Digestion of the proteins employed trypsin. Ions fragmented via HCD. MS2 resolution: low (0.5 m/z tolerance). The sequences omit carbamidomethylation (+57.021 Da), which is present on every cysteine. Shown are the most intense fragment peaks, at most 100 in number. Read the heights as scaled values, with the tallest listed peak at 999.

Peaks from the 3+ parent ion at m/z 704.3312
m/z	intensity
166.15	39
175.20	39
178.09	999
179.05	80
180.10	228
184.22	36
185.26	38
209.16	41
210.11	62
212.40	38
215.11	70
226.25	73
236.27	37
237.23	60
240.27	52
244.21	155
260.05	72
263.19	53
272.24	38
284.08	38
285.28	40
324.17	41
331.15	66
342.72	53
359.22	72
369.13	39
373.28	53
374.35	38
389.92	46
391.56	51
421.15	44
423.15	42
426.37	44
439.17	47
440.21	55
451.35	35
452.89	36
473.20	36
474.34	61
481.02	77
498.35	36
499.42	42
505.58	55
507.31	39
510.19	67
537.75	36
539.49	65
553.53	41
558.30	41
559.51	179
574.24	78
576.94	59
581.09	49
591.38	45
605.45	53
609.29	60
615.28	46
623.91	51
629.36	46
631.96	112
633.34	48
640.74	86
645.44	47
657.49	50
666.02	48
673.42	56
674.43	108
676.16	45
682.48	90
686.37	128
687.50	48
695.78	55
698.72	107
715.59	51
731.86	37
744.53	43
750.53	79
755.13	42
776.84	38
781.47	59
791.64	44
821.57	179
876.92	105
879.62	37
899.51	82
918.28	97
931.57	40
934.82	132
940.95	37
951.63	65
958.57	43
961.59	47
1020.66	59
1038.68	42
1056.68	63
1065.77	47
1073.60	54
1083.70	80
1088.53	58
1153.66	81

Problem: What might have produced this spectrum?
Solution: DKDGEHVGTVDHFDGNQLK [firm, 99%]

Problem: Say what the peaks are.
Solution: 559.51 [y5], 674.43 [y6], 821.57 [y7], 958.57 [y8], 1073.60 [y9], 876.92 [y16 2+], 934.82 [y17 2+], 244.21 [b2], 359.22 [b3], 180.10 [b3 2+], 682.48 [b6], 781.47 [b7], 1038.68 [b10], 1153.66 [b11], 226.25 [b2-H2O], 698.72 [precursor-H2O 3+]

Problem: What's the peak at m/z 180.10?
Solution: m/z 180.10 is due to b3 2+, that is, the first 3 residues (DKD), charge 2+.

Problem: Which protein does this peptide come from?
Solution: DUF2171 domain-containing protein (DR_1261, Q9RUW9), residues 28 to 46.

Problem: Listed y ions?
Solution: y5, y6, y7, y8, y9, y16 and y17.